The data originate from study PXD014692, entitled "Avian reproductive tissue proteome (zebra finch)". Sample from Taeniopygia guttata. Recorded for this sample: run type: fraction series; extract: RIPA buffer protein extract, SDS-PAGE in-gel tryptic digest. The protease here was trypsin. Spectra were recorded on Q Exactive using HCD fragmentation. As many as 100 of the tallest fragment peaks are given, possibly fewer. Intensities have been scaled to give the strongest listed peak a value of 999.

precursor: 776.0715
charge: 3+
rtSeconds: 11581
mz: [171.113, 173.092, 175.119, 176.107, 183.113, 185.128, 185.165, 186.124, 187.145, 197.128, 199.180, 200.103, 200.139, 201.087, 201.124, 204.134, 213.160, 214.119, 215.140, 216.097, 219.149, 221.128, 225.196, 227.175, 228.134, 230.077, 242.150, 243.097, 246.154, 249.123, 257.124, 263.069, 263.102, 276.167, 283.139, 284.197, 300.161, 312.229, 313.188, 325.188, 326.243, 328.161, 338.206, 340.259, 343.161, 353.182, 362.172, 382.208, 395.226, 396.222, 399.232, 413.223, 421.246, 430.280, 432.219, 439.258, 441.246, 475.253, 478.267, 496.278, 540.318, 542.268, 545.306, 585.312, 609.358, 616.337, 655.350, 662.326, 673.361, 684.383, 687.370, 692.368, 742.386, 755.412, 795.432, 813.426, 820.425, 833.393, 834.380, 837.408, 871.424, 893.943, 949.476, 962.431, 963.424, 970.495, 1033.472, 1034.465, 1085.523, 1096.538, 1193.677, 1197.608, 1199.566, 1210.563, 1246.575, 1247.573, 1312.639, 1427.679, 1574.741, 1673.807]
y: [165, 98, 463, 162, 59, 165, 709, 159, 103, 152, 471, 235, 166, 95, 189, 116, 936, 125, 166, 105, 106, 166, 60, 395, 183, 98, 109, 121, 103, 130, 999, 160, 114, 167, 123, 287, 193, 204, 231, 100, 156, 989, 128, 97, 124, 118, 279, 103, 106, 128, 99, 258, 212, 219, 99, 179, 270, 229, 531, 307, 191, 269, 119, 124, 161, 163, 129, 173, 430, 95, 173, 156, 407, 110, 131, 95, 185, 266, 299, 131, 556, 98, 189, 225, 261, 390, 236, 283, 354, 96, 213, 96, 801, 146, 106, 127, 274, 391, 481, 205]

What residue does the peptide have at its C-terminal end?
Arginine (R)

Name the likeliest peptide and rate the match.
GAQAIVIVFDINDVESLEHTR (0.99)

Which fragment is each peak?
175.12 y1
257.12 b3
276.17 y2
284.20 int(AIV)
312.23 int(VIV)
313.19 int(QAI)
326.24 int(IVI)
328.16 b4
343.16 int(DIN)
362.17 int(VFD)
413.22 y3
441.25 b5
475.25 int(IVFD)
540.32 b6
542.27 y4
655.35 y5
742.39 y6
837.41 y14++
871.42 y7
893.94 y15++
970.50 y8
1085.52 y9
1199.57 y10
1312.64 y11
1427.68 y12
1574.74 y13
1673.81 y14
Probable co-eluting peptide: FTLDC[+57.0215]THPVEDGIM[+15.9949]DAANFEQFLQER (4+, m/z 775.60): b2 249.12, y3 432.22, y4 545.31, y5 692.37, y7 949.48, y8 1096.54